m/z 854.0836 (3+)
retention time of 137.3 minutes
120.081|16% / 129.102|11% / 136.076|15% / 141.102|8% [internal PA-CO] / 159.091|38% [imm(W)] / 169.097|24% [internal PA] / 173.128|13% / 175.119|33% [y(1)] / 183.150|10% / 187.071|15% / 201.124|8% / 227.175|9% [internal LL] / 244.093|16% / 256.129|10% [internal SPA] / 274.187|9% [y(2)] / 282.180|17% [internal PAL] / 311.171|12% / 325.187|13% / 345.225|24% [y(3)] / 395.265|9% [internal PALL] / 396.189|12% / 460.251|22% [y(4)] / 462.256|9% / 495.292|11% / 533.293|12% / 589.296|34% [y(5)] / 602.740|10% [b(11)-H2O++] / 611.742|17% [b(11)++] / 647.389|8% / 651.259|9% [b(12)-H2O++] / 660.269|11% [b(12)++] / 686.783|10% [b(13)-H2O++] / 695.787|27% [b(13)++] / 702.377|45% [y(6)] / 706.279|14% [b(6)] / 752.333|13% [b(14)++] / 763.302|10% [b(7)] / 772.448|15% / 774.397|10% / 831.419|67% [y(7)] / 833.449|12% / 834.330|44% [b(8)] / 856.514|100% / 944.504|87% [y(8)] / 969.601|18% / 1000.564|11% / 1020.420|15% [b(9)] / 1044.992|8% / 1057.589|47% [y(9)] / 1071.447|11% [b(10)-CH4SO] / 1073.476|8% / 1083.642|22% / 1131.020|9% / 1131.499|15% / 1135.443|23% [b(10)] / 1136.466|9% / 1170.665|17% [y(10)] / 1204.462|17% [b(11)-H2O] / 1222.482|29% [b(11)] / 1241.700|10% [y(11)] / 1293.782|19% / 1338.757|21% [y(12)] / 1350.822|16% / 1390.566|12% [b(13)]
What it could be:
* RDTM(ox)ADGAWDSPALLLELEDAVR, 0.99
Precursor mass error: +0.6 ppm | Cleavages seen: 17 of 22 | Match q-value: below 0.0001 | Source protein: Neuronal pentraxin receptor (Nptxr, Q99J85) | Position in protein: 171-193 | Observed mass: 2559.229 Da | Order taken from the database: R1-D6
Probable second peptide in the scan: EGGLGPLNIPLLADVTK [z=2] - 187.071 b(2); 244.093 b(3); 462.256 y(4); 533.293 y(5); 856.514 y(8); 969.601 y(9); 1083.642 y(10); 1293.782 y(12)

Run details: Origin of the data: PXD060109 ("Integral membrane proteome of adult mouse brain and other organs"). Material from Mus musculus was analysed. Sample details: genotype: wild type; material: forebrain; extract: integral membrane fraction (carbonate-extracted); time: adult. The digestion used trypsin.